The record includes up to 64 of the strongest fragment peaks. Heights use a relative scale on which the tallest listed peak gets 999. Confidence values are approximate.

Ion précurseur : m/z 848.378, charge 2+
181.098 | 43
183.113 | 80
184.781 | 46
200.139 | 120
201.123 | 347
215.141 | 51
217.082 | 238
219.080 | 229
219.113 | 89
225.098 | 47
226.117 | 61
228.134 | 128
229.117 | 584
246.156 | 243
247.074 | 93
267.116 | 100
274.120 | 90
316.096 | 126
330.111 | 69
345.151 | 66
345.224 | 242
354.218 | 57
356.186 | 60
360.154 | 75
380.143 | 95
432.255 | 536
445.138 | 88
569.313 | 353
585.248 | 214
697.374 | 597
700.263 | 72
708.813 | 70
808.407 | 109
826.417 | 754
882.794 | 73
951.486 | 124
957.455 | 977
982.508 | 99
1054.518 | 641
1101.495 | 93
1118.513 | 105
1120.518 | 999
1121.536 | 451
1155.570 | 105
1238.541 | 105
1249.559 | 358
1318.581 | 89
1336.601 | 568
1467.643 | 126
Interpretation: LDMSEYMEQHSVAR 99%
Modifications: none
Bond coverage: 11 of 13
Species: Leishmania mexicana
Measured neutral mass: 1694.741 Da
Assignments: 201.123 = a2, 217.082 = internal-SE, 219.080 = internal-MS, 225.098 = internal-HS, 229.117 = b2, 246.156 = y2, 247.074 = internal-DM, 345.224 = y3, 360.154 = b3, 380.143 = internal-SEY, 432.255 = y4, 569.313 = y5, 697.374 = y6, 808.407 = y7-H2O, 826.417 = y7, 957.455 = y8, 1120.518 = y9, 1249.559 = y10, 1318.581 = y11-H2O, 1336.601 = y11, 1467.643 = y12

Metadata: Sample organism: Leishmania mexicana MHOM/GT/2001/U1103. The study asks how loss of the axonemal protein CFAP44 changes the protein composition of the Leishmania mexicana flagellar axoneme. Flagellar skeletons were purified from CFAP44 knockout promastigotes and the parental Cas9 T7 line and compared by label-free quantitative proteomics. Sample details: strain: MHOM/GT/2001/U1103 Cas9 T7; material: flagellar skeletons (axonemes) of promastigotes; genotype: parental (Cas9 T7); extract: detergent- and salt-insoluble flagellar skeleton fraction. The digest was prepared with trypsin. These are HCD spectra acquired on Q Exactive.